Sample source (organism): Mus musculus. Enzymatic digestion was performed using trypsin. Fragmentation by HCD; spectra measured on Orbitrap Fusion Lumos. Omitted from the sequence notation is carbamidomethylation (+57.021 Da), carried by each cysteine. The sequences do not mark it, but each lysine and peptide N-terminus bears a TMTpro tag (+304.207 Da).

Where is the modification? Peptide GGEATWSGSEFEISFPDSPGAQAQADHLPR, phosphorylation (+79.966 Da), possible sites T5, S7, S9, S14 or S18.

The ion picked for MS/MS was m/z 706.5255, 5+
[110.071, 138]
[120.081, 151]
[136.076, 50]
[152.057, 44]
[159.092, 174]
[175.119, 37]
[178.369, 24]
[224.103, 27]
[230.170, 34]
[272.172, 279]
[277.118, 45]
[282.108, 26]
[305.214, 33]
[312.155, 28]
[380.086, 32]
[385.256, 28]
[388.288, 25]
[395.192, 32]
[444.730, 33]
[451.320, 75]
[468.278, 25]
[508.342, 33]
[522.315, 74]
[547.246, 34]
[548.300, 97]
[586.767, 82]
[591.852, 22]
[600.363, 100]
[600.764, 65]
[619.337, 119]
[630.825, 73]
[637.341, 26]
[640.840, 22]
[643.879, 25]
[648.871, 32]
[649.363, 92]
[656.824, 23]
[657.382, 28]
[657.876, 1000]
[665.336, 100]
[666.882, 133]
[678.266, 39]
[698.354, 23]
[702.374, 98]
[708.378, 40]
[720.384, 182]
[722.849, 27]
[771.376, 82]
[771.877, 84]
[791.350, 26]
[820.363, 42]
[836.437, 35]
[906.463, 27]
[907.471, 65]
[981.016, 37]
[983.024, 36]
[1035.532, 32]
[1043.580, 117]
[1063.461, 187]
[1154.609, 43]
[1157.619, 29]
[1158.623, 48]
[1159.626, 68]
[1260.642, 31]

For y(15)+++ at 547.246 and y(15)++ at 820.363, S18 gives a match and placement on S14 gives none. Take y(15)+++ at 547.246 and y(15)++ at 820.363: this evidence fits S18 and not S9. Placement on S18 fits y(15)+++ at 547.246 and y(15)++ at 820.363; placement on S7 does not. With the modification at S18, the peptide reads GGEATWSGSEFEISFPDS(+79.97)PGAQAQADHLPR.

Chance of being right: 99%
Peaks accounted for: 110.071 (imm(H)); 120.081 (imm(F)); 159.092 (imm(W)); 175.119 (y(1)); 272.172 (y(2)); 277.118 (EF internal); 305.214 (intact tag); 380.086 (PDS(+79.97) internal); 385.256 (y(3)); 522.315 (y(4)); 547.246 (y(15)+++); 548.300 (b(3)); 619.337 (b(4)); 630.825 (y(12)++); 637.341 (y(5)); 665.336 (y(13)-H3PO4++); 702.374 (b(5)-H2O); 708.378 (y(6)); 720.384 (b(5)); 722.849 (y(14)-H3PO4++); 771.376 (y(15)-H3PO4++); 771.877 (y(15)-H3PO4++ isotope); 820.363 (y(15)++); 836.437 (y(7)); 906.463 (b(6)); 907.471 (y(8)); 1035.532 (y(9)); 1260.642 (y(12))